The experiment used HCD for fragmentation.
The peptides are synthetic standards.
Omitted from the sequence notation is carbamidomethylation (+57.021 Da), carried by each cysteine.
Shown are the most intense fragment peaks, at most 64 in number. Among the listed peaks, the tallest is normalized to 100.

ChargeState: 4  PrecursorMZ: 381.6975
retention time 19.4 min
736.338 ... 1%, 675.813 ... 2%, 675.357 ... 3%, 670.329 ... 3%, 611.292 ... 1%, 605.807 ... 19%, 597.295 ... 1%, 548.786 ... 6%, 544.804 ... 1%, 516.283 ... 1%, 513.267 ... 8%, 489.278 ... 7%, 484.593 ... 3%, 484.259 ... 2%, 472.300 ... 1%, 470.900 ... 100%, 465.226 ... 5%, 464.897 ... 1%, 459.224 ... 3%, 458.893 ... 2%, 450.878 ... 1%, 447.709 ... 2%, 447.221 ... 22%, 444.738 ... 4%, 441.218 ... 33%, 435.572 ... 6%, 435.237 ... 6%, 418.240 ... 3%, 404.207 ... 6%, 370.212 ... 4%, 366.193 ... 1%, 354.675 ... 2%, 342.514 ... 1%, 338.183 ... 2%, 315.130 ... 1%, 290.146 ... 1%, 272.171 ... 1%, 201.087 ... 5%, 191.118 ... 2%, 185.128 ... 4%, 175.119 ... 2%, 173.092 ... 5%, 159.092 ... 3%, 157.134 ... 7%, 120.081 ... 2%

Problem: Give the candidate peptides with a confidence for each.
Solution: LAENAHNVWAKDR, probability 99%

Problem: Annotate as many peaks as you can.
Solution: 157.134 [a2]; 159.092 [imm W]; 173.092 [int(AE-CO)]; 175.119 [y1]; 185.128 [b2]; 201.087 [int(AE)]; 290.146 [y2]; 315.130 [int(AEN)]; 338.183 [y5 2+]; 342.514 [y8 3+]; 366.193 [y9 3+]; 404.207 [y10 3+]; 418.240 [y3]; 444.738 [y7 2+]; 447.221 [y11 3+]; 470.900 [y12 3+]; 489.278 [y4]; 513.267 [y8 2+]; 548.786 [y9 2+]; 597.295 [y10-NH3 2+]; 605.807 [y10 2+]; 670.329 [y11 2+]; 675.357 [y5]

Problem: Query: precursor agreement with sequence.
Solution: Error in ppm: -2.1 (calculated m/z 381.6983).

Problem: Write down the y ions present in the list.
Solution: y1, y2, y3, y4, y5, y7, y8, y9, y10, y11 and y12.

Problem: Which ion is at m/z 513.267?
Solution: m/z 513.267 is assigned as y8 2+, that is, the last 8 residues (HNVWAKDR), charge 2+.